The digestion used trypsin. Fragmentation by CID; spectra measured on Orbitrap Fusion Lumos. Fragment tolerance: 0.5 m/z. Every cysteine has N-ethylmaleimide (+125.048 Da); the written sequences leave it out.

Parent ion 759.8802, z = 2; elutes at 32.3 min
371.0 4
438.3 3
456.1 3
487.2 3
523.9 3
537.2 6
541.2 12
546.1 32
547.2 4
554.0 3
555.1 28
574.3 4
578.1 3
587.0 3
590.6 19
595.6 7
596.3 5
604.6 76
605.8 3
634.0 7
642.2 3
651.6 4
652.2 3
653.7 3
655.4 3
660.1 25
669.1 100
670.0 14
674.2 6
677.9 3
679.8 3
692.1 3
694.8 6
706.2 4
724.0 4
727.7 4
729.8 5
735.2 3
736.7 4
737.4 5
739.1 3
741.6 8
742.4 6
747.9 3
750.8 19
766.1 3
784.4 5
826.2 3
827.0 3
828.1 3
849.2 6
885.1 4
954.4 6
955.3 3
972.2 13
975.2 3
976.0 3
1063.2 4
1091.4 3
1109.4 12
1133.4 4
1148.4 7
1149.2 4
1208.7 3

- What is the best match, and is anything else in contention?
  ERGITINTSHVEY [99%]

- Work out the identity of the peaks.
  m/z 456.1: b4
m/z 546.1: b10-H2O 2+
m/z 555.1: b10 2+
m/z 604.6: b11 2+
m/z 634.0: y5
m/z 652.2: b6-H2O
m/z 660.1: b12-H2O 2+
m/z 669.1: b12 2+
m/z 735.2: y6
m/z 750.8: precursor-H2O 2+
m/z 766.1: b7-H2O
m/z 784.4: b7
m/z 849.2: y7
m/z 954.4: b9-H2O
m/z 972.2: b9
m/z 1063.2: y9
m/z 1091.4: b10-H2O
m/z 1109.4: b10

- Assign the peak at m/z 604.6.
  The peak at m/z 604.6 belongs to b11 2+, i.e. the first 11 residues (ERGITINTSHV), charge 2+.

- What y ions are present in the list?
  y5, y6, y7 and y9.

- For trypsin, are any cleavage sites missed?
  1 skipped, after R2.